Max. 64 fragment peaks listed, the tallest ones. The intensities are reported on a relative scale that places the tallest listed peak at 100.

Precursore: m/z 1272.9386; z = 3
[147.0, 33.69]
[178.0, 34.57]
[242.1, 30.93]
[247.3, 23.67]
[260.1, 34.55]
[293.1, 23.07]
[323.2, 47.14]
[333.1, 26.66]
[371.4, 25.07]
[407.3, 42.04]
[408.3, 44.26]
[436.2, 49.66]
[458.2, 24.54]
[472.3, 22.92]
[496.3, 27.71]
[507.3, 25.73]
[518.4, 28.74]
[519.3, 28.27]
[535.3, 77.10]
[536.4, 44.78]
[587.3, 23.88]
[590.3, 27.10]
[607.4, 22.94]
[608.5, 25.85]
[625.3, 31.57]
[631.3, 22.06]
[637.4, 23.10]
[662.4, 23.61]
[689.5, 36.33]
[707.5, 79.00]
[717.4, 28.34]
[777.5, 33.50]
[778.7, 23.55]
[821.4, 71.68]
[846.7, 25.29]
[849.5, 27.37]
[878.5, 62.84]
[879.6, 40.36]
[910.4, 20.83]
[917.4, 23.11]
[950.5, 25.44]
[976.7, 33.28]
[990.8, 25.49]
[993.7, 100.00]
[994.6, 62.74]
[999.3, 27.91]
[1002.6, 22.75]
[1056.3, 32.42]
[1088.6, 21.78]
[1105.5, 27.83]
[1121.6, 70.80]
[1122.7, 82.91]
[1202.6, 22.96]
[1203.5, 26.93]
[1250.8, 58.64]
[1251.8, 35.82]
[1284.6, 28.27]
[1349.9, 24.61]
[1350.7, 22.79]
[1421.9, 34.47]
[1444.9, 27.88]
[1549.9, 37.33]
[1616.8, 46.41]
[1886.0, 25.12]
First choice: ATPPQIVNGDQYC[Carbamidomethyl]GDYELFVEAVEQN[Deamidated]TLQEFLK [0.70]; or ATPPQIVNGDQYC[Carbamidomethyl]GDYELFVEAVEQNTLQ[Deamidated]EFLK [0.25]
The peaks do not settle the modification site.
Observed mass: 3815.794 Da
Identified fragments under the best match:
  147.0 y1
  242.1 a3
  260.1 y2
  333.1 y5^2
  407.3 y3
  518.4 y4-18
  536.4 y4
  590.3 b6-18
  608.5 b6
  689.5 b7-18
  707.5 b7
  777.5 y6
  821.4 b8
  878.5 y7 or b9
  993.7 y8 or b10
  1002.6 b18-18^2
  1121.6 y9 or b11
  1250.8 y10
  1251.8 y10+i
  1284.6 b12
  1349.9 y11
  1350.7 y11+i
  1444.9 b13
  1549.9 y13
  1616.8 b15

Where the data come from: Proteins were cut into peptides with trypsin. Ions fragmented via HCD. Expect fragment mass errors of up to 0.5 m/z.